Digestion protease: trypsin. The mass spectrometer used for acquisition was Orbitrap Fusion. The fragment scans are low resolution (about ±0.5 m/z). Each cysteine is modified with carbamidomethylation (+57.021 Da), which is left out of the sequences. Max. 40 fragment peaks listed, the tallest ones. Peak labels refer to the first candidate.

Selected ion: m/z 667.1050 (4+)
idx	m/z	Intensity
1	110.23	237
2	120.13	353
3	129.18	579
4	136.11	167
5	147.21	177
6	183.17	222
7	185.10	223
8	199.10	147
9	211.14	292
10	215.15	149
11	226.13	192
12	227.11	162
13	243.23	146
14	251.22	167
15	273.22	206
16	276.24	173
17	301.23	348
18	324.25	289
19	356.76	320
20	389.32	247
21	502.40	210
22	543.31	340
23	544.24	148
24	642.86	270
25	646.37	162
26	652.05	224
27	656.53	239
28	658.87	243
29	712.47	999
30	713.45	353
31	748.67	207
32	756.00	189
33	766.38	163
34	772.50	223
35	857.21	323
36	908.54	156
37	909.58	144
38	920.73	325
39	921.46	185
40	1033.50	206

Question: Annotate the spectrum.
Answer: 110.23 [imm H], 120.13 [imm F], 129.18 [y1-18], 136.11 [imm Y], 147.21 [y1], 273.22 [a2], 276.24 [y2], 301.23 [b2], 356.76 [y6(2+)], 389.32 [y3], 502.40 [y4], 543.31 [b4], 544.24 [b4 iso1], 642.86 [y11(2+)], 656.53 [b5], 712.47 [y6], 713.45 [y6 iso1], 748.67 [y13(2+)], 756.00 [b12(2+)], 857.21 [b14(2+)], 920.73 [b15(2+)], 1033.50 [b8]

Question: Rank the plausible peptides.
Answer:
- HYEIIFMVHPDQSDKIPLLIEK [0.99]

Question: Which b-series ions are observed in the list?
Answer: b2, b4, b5, b8, b12, b14 and b15.

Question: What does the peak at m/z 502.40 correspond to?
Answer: The signal at m/z 502.40 is annotated y4: the last 4 residues (LIEK), charge 1+.

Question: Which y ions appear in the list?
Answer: y1, y2, y3, y4, y6, y11 and y13.